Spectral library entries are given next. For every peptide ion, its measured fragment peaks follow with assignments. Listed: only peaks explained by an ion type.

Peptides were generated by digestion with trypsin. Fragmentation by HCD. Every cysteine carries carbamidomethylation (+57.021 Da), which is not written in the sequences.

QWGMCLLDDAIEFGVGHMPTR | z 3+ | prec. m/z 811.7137
175.119 15 y1
231.062 10 DD internal
243.134 8 IE internal
246.128 28 CL-28 internal
274.122 15 CL internal
287.151 38 a2
297.135 12 b2-18
298.117 20 b2-17
302.099 24 DDA internal
315.145 12 b2
344.146 14 LDD internal
349.100 21 GMC internal
355.139 52 b3-17
372.166 18 b3
373.220 72 y3
415.183 18 LDDA internal
427.721 8 y8^2
485.197 12 b4-18
486.179 17 b4-17
501.254 22 y9^2
502.232 10 CLLD internal
503.212 14 b4
504.264 40 y4
565.775 14 y10^2
641.317 26 y5
645.230 11 b5-18
646.217 14 b5-17
698.340 79 y6
758.313 21 b6-18
772.863 15 y14^2
773.364 18 y14^2+i
797.404 23 y7
806.042 18 parent-17^3
829.403 29 y15^2
854.430 100 y8
885.946 10 y16^2
886.451 12 y16^2+i
1001.498 97 y9
1059.992 11 y19^2
1101.447 23 b9-18
1113.526 11 y10-17
1130.543 90 y10
1172.495 32 b10-18
1173.481 17 b10-17
1243.628 31 y11
1285.567 12 b11-18
1314.666 14 y12
1415.610 10 b12-17
1544.722 30 y14
1657.809 18 y15
Est. probability: 99%

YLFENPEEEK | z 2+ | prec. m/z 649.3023
102.055 3 imm E
120.081 26 imm F
129.103 4 y1-18
130.087 2 y1-17
136.076 100 imm Y
147.113 4 y1
199.108 1 PE-28 internal
212.103 2 NP internal
227.103 5 PE internal
231.097 3 EE-28 internal
233.165 5 LF-28 internal
241.082 2 EE-18 internal
244.093 2 EN internal
249.124 5 FE-28 internal
249.160 65 a2
258.145 3 y2-18
259.093 4 EE internal
261.160 2 LF internal
276.156 4 y2
277.119 7 FE internal
277.155 22 b2
341.145 2 ENP internal
356.145 9 PEE internal
387.188 6 y3-18
391.160 4 FEN internal
405.199 5 y3
424.225 1 b3
485.188 6 PEEE internal
516.232 2 y4-18
534.241 2 y4
613.284 3 y5-18
631.293 30 y5
727.324 1 y6-18
728.306 3 y6-17
745.335 15 y6
856.365 4 y7-18
874.378 13 y7
1021.448 30 y8
1134.532 5 y9
Est. probability: 99%

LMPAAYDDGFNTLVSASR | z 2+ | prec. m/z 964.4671
136.076 14 imm Y
141.102 42 PA-28 internal
169.097 81 PA internal
175.119 11 y1
207.114 8 AY-28 internal
217.137 31 a2
235.109 5 AY internal
240.134 100 PAA internal
245.132 13 b2
262.119 4 FN internal
262.151 9 y2
279.099 4 YD internal
300.138 4 MPA internal
333.191 11 y3
342.185 5 b3
371.176 5 MPAA internal
403.199 19 PAAY internal
420.221 71 y4
421.171 4 AAYD internal
465.162 4 AYDD internal
484.261 6 b5
518.226 31 PAAYD internal
519.291 29 y5
632.373 19 y6
633.251 19 PAAYDD internal
733.423 21 y7
833.402 8 y16-18^2
833.890 7 y16-17^2
842.401 61 y16^2
847.464 35 y8
907.923 5 y17^2
994.526 14 y9
1051.553 74 y10
1149.544 7 y11-17
1166.580 59 y11
1264.590 9 y12-17
1281.608 77 y12
1444.672 75 y13
1515.705 54 y14
1586.758 23 y15
1683.803 33 y16
1684.806 40 y16+i
Est. probability: 99%

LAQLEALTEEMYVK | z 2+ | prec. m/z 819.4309
129.102 25 y1-18
130.086 25 y1-17
136.076 49 imm Y
147.113 40 y1
157.134 33 a2
185.129 45 b2
187.145 37 LT-28 internal
197.129 38 LT-18 internal
200.104 41 AQ internal
214.156 16 QL-28 internal
215.139 51 LT internal
242.151 26 QL internal
243.134 28 LE internal
246.181 24 y2
313.188 100 b3
360.140 20 TEE internal
371.191 19 QLE internal
409.246 20 y3
538.287 15 b5-17
540.284 29 y4
626.354 15 b6
669.328 25 y5
780.364 26 y6-18
798.371 17 y6
899.413 52 y7
1012.502 44 y8
1083.535 48 y9
1194.570 15 y10-18
1212.567 44 y10
1325.659 40 y11
Est. probability: 99%